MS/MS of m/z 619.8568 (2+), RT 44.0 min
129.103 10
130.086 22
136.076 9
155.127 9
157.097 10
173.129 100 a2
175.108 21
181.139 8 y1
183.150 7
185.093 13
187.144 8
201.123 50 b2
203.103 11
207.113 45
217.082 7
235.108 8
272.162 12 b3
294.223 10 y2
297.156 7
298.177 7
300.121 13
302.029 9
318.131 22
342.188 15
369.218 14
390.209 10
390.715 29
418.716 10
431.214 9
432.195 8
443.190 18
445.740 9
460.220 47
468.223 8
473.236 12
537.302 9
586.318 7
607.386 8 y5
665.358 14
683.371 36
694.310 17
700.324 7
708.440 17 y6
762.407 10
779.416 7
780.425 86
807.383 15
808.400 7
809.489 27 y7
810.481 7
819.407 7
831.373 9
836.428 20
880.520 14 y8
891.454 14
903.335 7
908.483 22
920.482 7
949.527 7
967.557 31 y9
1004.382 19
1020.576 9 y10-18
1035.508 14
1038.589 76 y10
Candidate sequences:
1. TVASATTAIEIR(+6)	99%
PTMs: a heavy SILAC label on R12; Theoretical neutral mass: 1237.6973 Da; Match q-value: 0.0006; Protein match: RalBP1-associated Eps domain-containing protein 1 (REPS1, Q96D71); Position in protein: 258-269; Protein's organism: Homo sapiens; Observed mass: 1237.699 Da

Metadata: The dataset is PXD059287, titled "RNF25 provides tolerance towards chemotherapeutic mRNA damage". Sample source (organism): Homo sapiens. Sample details: strain: HAP1; material: cells; dose: 5 µM; time: 4 hours; extract: diGly (ubiquitin remnant) peptide enrichment. Enzymatic digestion was performed using trypsin. Mass spectrometer Q Exactive Plus, fragmentation HCD.